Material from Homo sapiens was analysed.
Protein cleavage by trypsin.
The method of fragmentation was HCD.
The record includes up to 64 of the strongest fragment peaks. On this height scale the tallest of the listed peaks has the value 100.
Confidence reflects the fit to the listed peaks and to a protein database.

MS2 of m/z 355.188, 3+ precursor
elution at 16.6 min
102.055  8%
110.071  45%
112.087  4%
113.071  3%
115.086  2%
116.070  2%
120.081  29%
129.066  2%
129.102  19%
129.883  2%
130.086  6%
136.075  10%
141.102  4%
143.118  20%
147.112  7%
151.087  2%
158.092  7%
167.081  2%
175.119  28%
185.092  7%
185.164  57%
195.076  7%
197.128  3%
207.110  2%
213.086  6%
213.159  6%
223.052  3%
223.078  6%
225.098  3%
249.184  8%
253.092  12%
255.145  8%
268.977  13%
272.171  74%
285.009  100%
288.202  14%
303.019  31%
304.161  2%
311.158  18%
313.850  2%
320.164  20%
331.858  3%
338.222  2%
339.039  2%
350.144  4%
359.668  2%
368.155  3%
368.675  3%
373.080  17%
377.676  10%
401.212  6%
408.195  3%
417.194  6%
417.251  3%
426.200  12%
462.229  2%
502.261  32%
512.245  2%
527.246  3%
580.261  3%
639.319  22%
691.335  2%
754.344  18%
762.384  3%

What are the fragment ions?
175.119: y1 +R, 272.171: y2 +P, 401.212: y3 +E, 502.261: y4 +T, 639.319: y5 +H, 320.164: y5++, 754.344: y6 +D, 377.676: y6++, 426.200: y7++ +P, 213.159: b2 +VL, 158.092: y1-NH3, 255.145: y2-NH3, 311.158: y5-H2O++, 368.675: y6-H2O++, 417.194: y7-H2O++, 185.164: a2, 185.092: PD-CO internal, 213.086: PD internal, 225.098: DH-CO internal, 253.092: DH internal, 350.144: PDH internal, 368.155: HTE internal, 102.055: Imm-E, 110.071: Imm-H, 112.087: Imm-R-NH3

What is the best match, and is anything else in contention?
VLPDHTEPR 99%

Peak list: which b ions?
b2.

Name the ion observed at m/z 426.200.
m/z 426.200 is assigned as y7++, that is, the last 7 residues (PDHTEPR), charge 2+.